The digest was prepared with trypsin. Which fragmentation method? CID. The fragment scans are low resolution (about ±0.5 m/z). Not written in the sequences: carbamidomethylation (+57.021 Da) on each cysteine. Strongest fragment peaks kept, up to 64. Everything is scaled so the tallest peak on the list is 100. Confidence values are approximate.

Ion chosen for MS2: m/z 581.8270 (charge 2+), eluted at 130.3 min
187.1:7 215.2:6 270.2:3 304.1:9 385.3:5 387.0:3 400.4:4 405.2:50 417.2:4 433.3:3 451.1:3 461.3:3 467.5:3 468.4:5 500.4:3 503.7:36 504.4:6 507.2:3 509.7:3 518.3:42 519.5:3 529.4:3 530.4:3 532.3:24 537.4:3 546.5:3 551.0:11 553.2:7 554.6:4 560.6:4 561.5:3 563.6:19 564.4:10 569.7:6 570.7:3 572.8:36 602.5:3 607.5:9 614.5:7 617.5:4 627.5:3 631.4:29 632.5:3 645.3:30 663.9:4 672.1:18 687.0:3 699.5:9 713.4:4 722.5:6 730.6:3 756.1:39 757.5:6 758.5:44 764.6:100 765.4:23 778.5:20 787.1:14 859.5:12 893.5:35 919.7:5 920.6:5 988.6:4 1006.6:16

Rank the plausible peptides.
1) GVIDFILTER (confidence 99%)

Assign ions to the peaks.
270.2: b(3)
304.1: y(2)
385.3: b(4)
405.2: y(3)
500.4: y(4)-H2O
503.7: y(8)++
518.3: y(4)
519.5: y(4) isotope
532.3: b(5)
572.8: p-H2O++
631.4: y(5)
632.5: y(5) isotope
645.3: b(6)
758.5: b(7)
778.5: y(6)
859.5: b(8)
893.5: y(7)
1006.6: y(8)

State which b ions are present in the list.
b3, b4, b5, b6, b7 and b8.

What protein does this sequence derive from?
Uncharacterized protein YbfF (ybfF, O31446), residues 288 to 297.

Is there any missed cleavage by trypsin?
It has none.

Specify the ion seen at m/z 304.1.
The ion y(2) accounts for m/z 304.1: the last 2 residues (ER), charge 1+.